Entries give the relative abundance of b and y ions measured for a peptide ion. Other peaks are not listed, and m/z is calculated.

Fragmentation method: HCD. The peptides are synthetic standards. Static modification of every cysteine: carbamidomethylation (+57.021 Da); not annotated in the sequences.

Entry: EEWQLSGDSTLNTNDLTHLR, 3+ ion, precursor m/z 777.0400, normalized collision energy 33
175.119 40 y1
259.092 41 b2
288.203 31 y2
425.262 40 y3
445.172 18 b3
485.259 8 y8^2
526.310 48 y4
542.281 17 y9^2
573.230 16 b4
598.823 13 y10^2
639.394 38 y5
649.347 10 y11^2
686.314 17 b5
692.863 20 y12^2
750.376 9 y13^2
754.421 31 y6
778.887 32 y14^2
822.403 69 y15^2
868.464 45 y7
878.945 37 y16^2
942.974 8 y17^2
969.511 56 y8
1036.014 6 y18^2
1083.554 100 y9
1196.638 35 y10
1297.686 15 y11
1384.718 10 y12
1556.766 6 y14

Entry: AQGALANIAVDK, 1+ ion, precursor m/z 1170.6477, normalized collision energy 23
432.245 18 y4
441.246 9 b5
512.283 9 b6
545.329 17 y5
626.326 18 b7
659.372 58 y6
730.409 40 y7
739.410 100 b8
810.447 57 b9
843.493 10 y8
909.515 79 b10
971.552 29 y10
1024.542 84 b11

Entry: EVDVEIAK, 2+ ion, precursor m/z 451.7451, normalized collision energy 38
147.113 49 y1
218.150 100 y2
229.118 25 b2
331.234 43 y3
344.145 94 b3
443.214 4 b4
460.277 49 y4
559.345 19 y5
674.372 39 y6
773.440 2 y7

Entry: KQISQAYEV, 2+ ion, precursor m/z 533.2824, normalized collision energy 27
118.086 38 y1
247.129 20 y2
257.161 2 b2
293.171 3 b5^2
328.690 12 b6^2
370.245 21 b3
410.192 6 y3
410.222 5 b7^2
457.277 4 b4
474.743 10 b8^2
481.229 2 y4
585.336 19 b5
609.288 1 y5
656.373 100 b6
696.320 3 y6
809.404 1 y7
819.436 86 b7
948.479 66 b8

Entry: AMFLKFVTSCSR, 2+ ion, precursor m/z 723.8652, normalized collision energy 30
175.119 30 y1
203.085 24 b2
350.153 53 b3
463.237 11 b4
492.750 16 y8^2
509.214 6 y4
549.292 12 y9^2
610.261 30 y5
622.826 13 y10^2
688.347 6 y11^2
709.330 40 y6
738.401 14 b6
856.398 100 y7
984.493 54 y8
1097.577 15 y9
1244.646 11 y10

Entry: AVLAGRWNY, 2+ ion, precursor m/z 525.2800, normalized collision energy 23
171.113 51 b2
182.081 8 y1
284.197 35 b3
296.124 3 y2
355.234 13 b4
383.685 2 y6^2
412.255 1 b5
434.743 4 b8^2
440.227 93 y7^2
482.203 2 y3
489.761 4 y8^2
568.357 3 b6
638.305 2 y4
695.326 59 y5
754.436 5 b7
766.363 79 y6
868.479 10 b8
879.447 100 y7
978.516 1 y8

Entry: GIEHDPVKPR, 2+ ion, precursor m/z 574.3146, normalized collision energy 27
171.113 15 b2
272.172 14 y2
424.741 62 y7^2
437.214 21 b4
489.262 59 y8^2
552.241 72 b5
596.388 100 y5
711.415 28 y6
977.516 15 y8

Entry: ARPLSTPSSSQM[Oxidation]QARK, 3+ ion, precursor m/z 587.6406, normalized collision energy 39
147.113 4 y1
228.146 22 b2
263.161 1 b5^2
303.214 9 y2
313.685 3 b6^2
325.176 1 y5^2
362.211 5 b7^2
374.251 11 y3
389.205 1 y6^2
405.727 2 b8^2
432.721 3 y7^2
438.282 18 b4
476.237 5 y8^2
502.310 23 y4
519.753 2 y9^2
525.314 26 b5
568.280 9 y10^2
626.362 100 b6
649.345 20 y5
662.320 2 y12^2
777.404 8 y6
810.447 18 b8
864.436 10 y7
897.479 10 b9
951.468 10 y8
984.511 7 b10
1038.500 8 y9
1112.569 2 b11
1135.552 5 y10
1323.632 1 y12
1387.663 1 b13

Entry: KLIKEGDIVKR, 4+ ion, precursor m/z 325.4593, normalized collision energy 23
152.111 1 y2^2
175.119 16 y1
201.645 7 y3^2
242.186 7 b2
258.187 51 y4^2
272.824 2 y7^3
303.214 58 y2
306.708 1 b5^2
315.522 8 y8^3
315.700 5 y5^2
344.211 42 y6^2
353.217 24 y9^3
355.270 13 b3
390.912 100 y10^3
392.732 17 b7^2
402.282 33 y3
408.732 57 y7^2
449.274 5 b8^2
472.780 64 y8^2
483.365 3 b4
515.366 7 y4
529.322 16 y9^2
630.393 2 y5
687.415 6 y6
784.456 3 b7
816.457 7 y7

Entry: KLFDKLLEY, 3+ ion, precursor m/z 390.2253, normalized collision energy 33
182.081 100 y1
242.186 12 b2
389.255 10 b3
504.282 25 b4
745.461 11 b6

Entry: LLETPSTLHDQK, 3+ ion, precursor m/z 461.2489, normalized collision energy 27
147.113 5 y1
227.175 31 b2
264.132 2 y4^2
275.171 20 y2
356.218 3 b3
390.198 8 y3
414.714 3 y7^2
457.266 2 b4
463.241 100 y8^2
513.764 29 y9^2
527.257 13 y4
578.286 15 y10^2
634.828 9 y11^2
640.341 6 y5
741.389 8 y6
828.421 13 y7
925.474 39 y8
1026.521 5 y9

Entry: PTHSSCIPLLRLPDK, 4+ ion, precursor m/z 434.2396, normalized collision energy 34
147.113 47 y1
168.587 3 b3^2
199.108 3 b2
212.103 3 b4^2
255.619 3 b5^2
262.140 2 y2
317.871 15 y8^3
335.634 13 b6^2
336.167 8 b3
359.193 13 y3
371.235 7 y6^2
423.199 6 b4
427.777 15 y7^2
472.277 6 y4
476.303 100 y8^2
510.231 12 b5
670.261 37 b6
741.462 46 y6
854.546 38 y7
951.599 25 y8

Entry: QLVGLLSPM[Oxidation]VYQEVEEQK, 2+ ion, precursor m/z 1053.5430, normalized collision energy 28
147.113 2 y1
242.150 32 b2
275.171 9 y2
341.218 26 b3
398.240 16 b4
404.214 8 y3
511.324 28 b5
533.257 16 y4
624.408 30 b6
632.325 12 y5
698.327 27 y11^2
711.440 24 b7
741.843 14 y12^2
761.368 11 y6
883.438 4 y15^2
889.426 13 y7
932.972 15 y16^2
1052.490 22 y8
1151.558 10 y9
1395.646 100 y11
1482.678 59 y12
1595.762 28 y13
1765.868 9 y15

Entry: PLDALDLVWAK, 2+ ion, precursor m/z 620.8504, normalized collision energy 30
147.113 14 y1
211.144 42 b2
218.150 14 y2
326.171 37 b3
397.208 22 b4
404.229 33 y3
503.298 8 y4
510.292 8 b5
616.382 16 y5
625.319 11 b6
731.409 28 y6
738.403 7 b7
837.472 8 b8
844.493 25 y7
915.530 25 y8
1030.557 100 y9
1143.641 38 y10